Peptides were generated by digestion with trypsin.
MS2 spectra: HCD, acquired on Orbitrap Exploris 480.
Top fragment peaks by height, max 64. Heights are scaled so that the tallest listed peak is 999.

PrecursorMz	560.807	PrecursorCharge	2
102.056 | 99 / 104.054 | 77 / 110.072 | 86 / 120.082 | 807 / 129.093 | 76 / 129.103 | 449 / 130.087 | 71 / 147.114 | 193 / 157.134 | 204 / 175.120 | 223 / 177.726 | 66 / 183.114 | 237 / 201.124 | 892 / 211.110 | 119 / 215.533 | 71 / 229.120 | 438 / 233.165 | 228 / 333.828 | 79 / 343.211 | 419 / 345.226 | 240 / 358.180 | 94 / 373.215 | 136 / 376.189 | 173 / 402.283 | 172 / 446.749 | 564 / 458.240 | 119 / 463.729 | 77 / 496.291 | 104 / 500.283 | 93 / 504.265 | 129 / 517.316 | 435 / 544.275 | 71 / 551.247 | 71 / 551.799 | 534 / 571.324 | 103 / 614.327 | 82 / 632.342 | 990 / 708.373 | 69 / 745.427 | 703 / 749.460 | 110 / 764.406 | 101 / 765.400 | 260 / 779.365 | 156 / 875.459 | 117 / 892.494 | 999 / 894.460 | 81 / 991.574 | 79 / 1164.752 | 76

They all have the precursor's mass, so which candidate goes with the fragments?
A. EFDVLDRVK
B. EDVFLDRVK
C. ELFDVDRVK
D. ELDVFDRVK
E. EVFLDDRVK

E; EVFLDDRVK. Matched b and y ions per candidate: 5 for A, 5 for B, 5 for C, 5 for D and 12 for E.

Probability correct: 99%
What each peak is: 147.114 is y1; 402.283 is y3; 517.316 is y4; 632.342 is y5; 745.427 is y6; 373.215 is y6^2+; 892.494 is y7; 446.749 is y7^2+; 991.574 is y8; 496.291 is y8^2+; 229.120 is b2; 376.189 is b3; 129.103 is y1-H2O; 130.087 is y1-NH3; 500.283 is y4-NH3; 614.327 is y5-H2O; 875.459 is y7-NH3; 211.110 is b2-H2O; 358.180 is b3-H2O; 102.056 is a1; 201.124 is a2; 551.799 is prec-H2O^2+; 120.082 is imm F